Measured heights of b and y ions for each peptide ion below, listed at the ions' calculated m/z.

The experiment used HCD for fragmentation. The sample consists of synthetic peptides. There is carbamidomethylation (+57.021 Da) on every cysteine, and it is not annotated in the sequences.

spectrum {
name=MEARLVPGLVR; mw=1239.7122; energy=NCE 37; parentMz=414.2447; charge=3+
m/z (Th)	Intensity	assignment
175.119	0.40	y1
244.618	0.07	b4 2+
261.090	0.06	b2
271.176	0.15	y5 2+
274.187	0.08	y2
332.127	0.03	b3
387.271	0.08	y3
444.293	0.52	y4
455.303	0.02	y8 2+
488.229	0.51	b4
490.822	0.19	y9 2+
541.346	1.00	y5
555.343	0.17	y10 2+
601.313	0.21	b5
640.414	0.06	y6
700.381	0.07	b6
753.498	0.06	y7
}

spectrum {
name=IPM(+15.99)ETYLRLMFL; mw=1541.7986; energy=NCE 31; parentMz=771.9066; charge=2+
m/z (Th)	Intensity	assignment
132.102	0.03	y1
211.144	0.08	b2
279.170	0.22	y2
358.180	0.03	b3
410.211	0.02	y3
487.222	0.03	b4
510.763	0.12	b8 2+
567.305	0.06	b9 2+
632.825	0.07	b10 2+
679.396	0.10	y5
706.359	0.12	b11 2+
715.365	1.00	y11 2+
792.480	0.11	y6
955.543	0.15	y7
1020.518	0.03	b8
1056.591	0.19	y8
1133.602	0.03	b9
1185.634	0.25	y9
1264.643	0.04	b10
1332.669	0.15	y10
}

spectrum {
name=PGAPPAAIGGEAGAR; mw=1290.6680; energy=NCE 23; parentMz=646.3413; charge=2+
m/z (Th)	Intensity	assignment
155.081	0.02	b2
226.119	0.08	b3
323.171	0.06	b4
374.215	0.02	y4
485.259	0.01	y11 2+
491.261	0.03	b6
533.786	1.00	y12 2+
560.279	0.01	y6
562.298	0.04	b7
569.304	0.05	y13 2+
617.300	0.06	y7
675.382	0.04	b8
730.384	0.05	y8
801.421	0.03	y9
872.458	0.01	y10
918.468	0.01	b11
969.511	0.11	y11
1066.564	0.07	y12
1194.623	0.01	y14
}

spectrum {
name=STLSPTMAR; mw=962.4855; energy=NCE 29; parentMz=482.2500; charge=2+
m/z (Th)	Intensity	assignment
175.119	0.11	y1
189.087	0.29	b2
288.152	0.33	y5 2+
302.171	0.06	b3
331.668	0.03	y6 2+
377.197	0.03	y3
389.203	0.07	b4
478.244	0.08	y4
575.297	1.00	y5
662.329	0.93	y6
775.413	0.55	y7
}

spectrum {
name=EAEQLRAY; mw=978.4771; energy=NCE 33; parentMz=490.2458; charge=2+
m/z (Th)	Intensity	assignment
182.081	0.36	y1
201.087	0.20	b2
253.118	0.16	y2
325.685	0.02	y5 2+
330.130	0.02	b3
409.219	0.86	y3
522.303	1.00	y4
650.362	0.92	y5
727.373	0.06	b6
779.405	0.78	y6
798.410	0.02	b7
850.442	0.17	y7
}

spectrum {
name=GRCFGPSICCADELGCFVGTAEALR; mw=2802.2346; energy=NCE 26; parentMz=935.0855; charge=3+
m/z (Th)	Intensity	assignment
175.119	0.11	y1
214.130	0.02	b2
288.203	0.04	y2
359.240	0.08	y3
374.160	0.03	b3
438.213	0.02	b8 2+
488.283	0.08	y4
518.229	0.03	b9 2+
521.229	0.09	b4
559.320	0.11	y5
562.282	0.02	y10 2+
578.250	0.10	b5
633.762	0.02	b11 2+
647.335	0.02	y12 2+
660.367	0.12	y6
691.276	0.11	b12 2+
717.389	1.00	y7
755.797	0.13	b13 2+
762.335	0.07	b7
812.339	0.07	b14 2+
816.457	0.44	y8
840.850	0.03	b15 2+
875.419	0.25	b8
920.865	0.03	b16 2+
963.526	0.37	y9
994.400	0.02	b17 2+
1035.450	0.10	b9
1043.934	0.03	b18 2+
1123.556	0.21	y10
1180.578	0.82	y11
1195.481	0.04	b10
1266.518	0.05	b11
1293.662	0.16	y12
1381.545	0.06	b12
1422.705	0.04	y13
1510.587	0.10	b13
1537.732	0.08	y14
1608.769	0.02	y15
1623.671	0.04	b14
1680.693	0.03	b15
1840.723	0.02	b16
}

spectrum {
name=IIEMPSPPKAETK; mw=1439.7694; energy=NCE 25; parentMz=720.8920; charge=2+
m/z (Th)	Intensity	assignment
147.113	0.04	y1
227.175	0.31	b2
248.160	0.11	y2
356.218	0.72	b3
377.203	0.01	y3
385.724	0.03	y7 2+
448.240	0.02	y4
477.766	0.18	y9 2+
487.258	0.15	b4
543.287	0.17	y10 2+
584.311	0.02	b5
607.808	0.27	y11 2+
664.350	0.10	y12 2+
673.388	0.02	y6
770.441	0.17	y7
857.473	0.07	y8
954.525	1.00	y9
1085.566	0.14	y10
1193.623	0.09	b11
1214.609	0.22	y11
1294.671	0.01	b12
}

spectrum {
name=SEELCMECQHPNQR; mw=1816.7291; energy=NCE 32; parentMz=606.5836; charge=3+
m/z (Th)	Intensity	assignment
175.119	0.11	y1
217.082	0.65	b2
303.178	0.02	y2
326.170	0.04	y5 2+
346.124	0.29	b3
417.220	0.07	y3
459.209	0.03	b4
470.214	0.11	y7 2+
514.273	1.00	y4
534.736	0.14	y8 2+
600.256	0.31	y9 2+
651.332	0.29	y5
680.271	0.56	y10 2+
736.813	0.25	y11 2+
779.391	0.15	y6
801.335	0.13	y12 2+
939.421	0.16	y7
1068.464	0.13	y8
1199.504	0.10	y9
1359.535	0.04	y10
}

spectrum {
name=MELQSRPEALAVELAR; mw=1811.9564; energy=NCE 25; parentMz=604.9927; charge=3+
m/z (Th)	Intensity	assignment
175.119	0.02	y1
246.156	0.02	y2
261.090	0.36	b2
294.179	0.04	y5 2+
329.698	0.01	y6 2+
359.240	0.04	y3
373.187	0.03	b6 2+
374.174	0.07	b3
386.240	0.01	y7 2+
488.283	0.10	y4
502.233	0.02	b4
521.753	0.06	b9 2+
534.806	0.03	y10 2+
578.295	0.09	b10 2+
587.351	0.15	y5
612.857	0.05	y11 2+
613.814	0.09	b11 2+
656.373	0.31	y12 2+
658.388	0.15	y6
663.348	0.02	b12 2+
720.402	0.47	y13 2+
745.366	0.03	b6
771.472	0.03	y7
776.944	1.00	y14 2+
841.465	0.34	y15 2+
1042.499	0.04	b9
1068.605	0.03	y10
1155.583	0.02	b10
1226.620	0.03	b11
}

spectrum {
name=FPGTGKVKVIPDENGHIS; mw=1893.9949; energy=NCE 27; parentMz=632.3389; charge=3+
m/z (Th)	Intensity	assignment
106.050	0.02	y1
110.071	0.14	immonium H
219.134	0.16	y2
245.128	0.17	b2
302.150	0.04	b3
356.193	0.07	y3
403.198	0.05	b4
408.242	0.07	b8 2+
413.214	0.03	y4
434.693	0.77	y8 2+
457.777	0.18	b9 2+
491.235	0.10	y9 2+
514.319	1.00	b10 2+
527.257	0.18	y5
562.845	0.04	b11 2+
604.817	0.02	y11 2+
620.358	0.08	b12 2+
656.300	0.07	y6
684.880	0.02	b13 2+
687.382	0.04	b7
718.399	0.02	y13 2+
741.901	0.02	b14 2+
746.910	0.06	y14 2+
770.412	0.14	b15 2+
797.433	0.05	y15 2+
815.477	0.05	b8
825.944	0.38	y16 2+
838.941	0.42	b16 2+
868.380	0.87	y8
874.471	0.12	y17 2+
914.546	0.08	b9
981.464	0.08	y9
1027.630	0.18	b10
1080.532	0.03	y10
}

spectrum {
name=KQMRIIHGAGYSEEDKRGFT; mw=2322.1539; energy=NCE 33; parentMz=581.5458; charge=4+
m/z (Th)	Intensity	assignment
120.066	1.00	y1
257.161	0.08	b2
272.655	0.08	b4 2+
304.679	0.60	y5 2+
362.193	0.40	y6 2+
385.739	0.16	b6 2+
419.229	0.08	b11 3+
426.714	0.24	y7 2+
448.240	0.08	b12 3+
454.268	0.80	b7 2+
480.257	0.24	y4
482.779	0.28	b8 2+
491.235	0.08	y8 2+
518.298	0.28	b9 2+
518.571	0.44	y14 3+
534.751	0.24	y9 2+
544.302	0.12	b4
546.808	0.60	b10 2+
608.352	0.56	y5
616.283	0.16	y10 2+
628.340	0.36	b11 2+
644.794	0.32	y11 2+
657.386	0.12	b5
671.856	0.24	b12 2+
680.312	0.24	y12 2+
689.674	0.36	y18 3+
708.823	0.80	y13 2+
723.378	0.48	y6
732.360	0.72	y19 3+
735.372	0.12	b19 3+
736.377	0.40	b13 2+
770.471	0.32	b6
777.353	0.28	y14 2+
800.899	0.08	b14 2+
852.421	0.32	y7
981.464	0.16	y8
1068.496	0.24	y9
1288.580	0.04	y11
}

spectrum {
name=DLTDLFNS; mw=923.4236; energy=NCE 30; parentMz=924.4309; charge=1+
m/z (Th)	Intensity	assignment
220.093	0.14	y2
229.118	0.76	b2
330.166	0.49	b3
445.193	1.00	b4
558.277	0.39	b5
}

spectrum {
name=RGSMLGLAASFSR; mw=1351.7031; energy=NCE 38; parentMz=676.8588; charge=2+
m/z (Th)	Intensity	assignment
175.119	1.00	y1
262.151	0.11	y2
301.162	0.07	b3
358.200	0.07	b7 2+
393.718	0.19	b8 2+
432.202	0.11	b4
496.251	0.07	y4
545.286	0.04	b5
567.289	0.07	y5
602.308	0.30	b6
638.326	0.22	y6
715.392	0.30	b7
751.410	0.11	y7
786.429	0.33	b8
808.431	0.48	y8
857.466	0.22	b9
921.515	0.26	y9
944.498	0.33	b10
1052.556	0.11	y10
1091.567	0.07	b11
1139.588	0.19	y11
1178.599	0.15	b12
1196.609	0.44	y12
}